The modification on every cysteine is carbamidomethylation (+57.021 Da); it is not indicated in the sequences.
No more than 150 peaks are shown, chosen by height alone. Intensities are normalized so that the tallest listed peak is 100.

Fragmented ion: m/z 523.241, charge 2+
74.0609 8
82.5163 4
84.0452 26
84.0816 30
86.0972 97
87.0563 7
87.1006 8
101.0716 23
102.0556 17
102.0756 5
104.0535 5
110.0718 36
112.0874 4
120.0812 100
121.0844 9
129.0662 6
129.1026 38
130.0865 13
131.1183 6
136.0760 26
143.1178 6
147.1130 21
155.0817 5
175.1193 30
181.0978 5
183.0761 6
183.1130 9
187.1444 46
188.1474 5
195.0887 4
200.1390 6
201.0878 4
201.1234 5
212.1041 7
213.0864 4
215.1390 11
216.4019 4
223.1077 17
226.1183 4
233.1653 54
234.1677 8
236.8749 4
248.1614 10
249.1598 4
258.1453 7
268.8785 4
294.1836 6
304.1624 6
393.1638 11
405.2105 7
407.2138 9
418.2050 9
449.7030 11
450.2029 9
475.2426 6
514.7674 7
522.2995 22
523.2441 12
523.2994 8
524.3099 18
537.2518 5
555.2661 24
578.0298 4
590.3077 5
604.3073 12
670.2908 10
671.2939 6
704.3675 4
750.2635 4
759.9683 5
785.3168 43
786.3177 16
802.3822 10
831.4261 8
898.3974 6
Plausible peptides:
1. FIDDHNER (almost certain, 99%)
Modifications: none | Formula: C44H64N14O16 | Theoretical neutral mass: 1044.4625 Da | Cleavages seen: 7 of 7 | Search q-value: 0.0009 | Precursor neutral mass: 1044.467 Da
Peak annotations: 84.0452 E-H2O immonium; 86.0972 L/I immonium; 87.0563 N immonium; 87.1006 L/I immonium isotope; 102.0556 E immonium; 110.0718 H immonium; 112.0874 R-NH3 immonium; 120.0812 F immonium; 121.0844 F immonium isotope; 175.1193 y1+; 233.1653 a2+; 234.1677 a2+ isotope; 304.1624 y2+; 393.1638 y6++; 418.2050 y3+; 449.7030 y7++; 450.2029 y7++ isotope; 537.2518 y4-H2O+; 555.2661 y4+; 670.2908 y5+; 671.2939 y5+ isotope; 785.3168 y6+; 786.3177 y6+ isotope; 898.3974 y7+

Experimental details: Digest: trypsin. How were the ions fragmented? By HCD.